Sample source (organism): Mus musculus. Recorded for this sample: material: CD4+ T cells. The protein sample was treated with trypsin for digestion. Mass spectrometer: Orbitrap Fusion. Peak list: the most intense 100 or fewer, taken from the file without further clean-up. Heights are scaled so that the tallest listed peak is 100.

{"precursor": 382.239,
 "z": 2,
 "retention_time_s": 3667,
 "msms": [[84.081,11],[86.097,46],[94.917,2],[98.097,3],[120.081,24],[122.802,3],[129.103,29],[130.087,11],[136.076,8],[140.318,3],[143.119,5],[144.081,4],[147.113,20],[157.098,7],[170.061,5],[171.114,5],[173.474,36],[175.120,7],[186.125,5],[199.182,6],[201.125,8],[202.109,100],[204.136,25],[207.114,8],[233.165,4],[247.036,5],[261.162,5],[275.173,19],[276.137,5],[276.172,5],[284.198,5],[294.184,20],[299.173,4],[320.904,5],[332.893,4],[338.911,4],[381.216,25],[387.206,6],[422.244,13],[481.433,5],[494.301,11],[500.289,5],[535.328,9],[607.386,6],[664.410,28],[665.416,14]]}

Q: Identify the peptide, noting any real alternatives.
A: VGLLSFK
Probability: 99%

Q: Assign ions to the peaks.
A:
84.081  immonium K-NH3
86.097  immonium L/I
120.081  immonium F
129.103  a2
130.087  y1-NH3
147.113  y1
157.098  b2
276.172  y2-H2O
284.198  int(GLL)
294.184  y2
494.301  y4
607.386  y5
664.410  y6
665.416  y6 M+1

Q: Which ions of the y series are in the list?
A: y1, y2, y4, y5 and y6.

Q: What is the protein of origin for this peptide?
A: WD repeat-containing protein 44 (Wdr44, Q6NVE8), residues 31 to 37.

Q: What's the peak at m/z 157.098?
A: The ion b2 accounts for m/z 157.098: the first 2 residues (VG), charge 1+.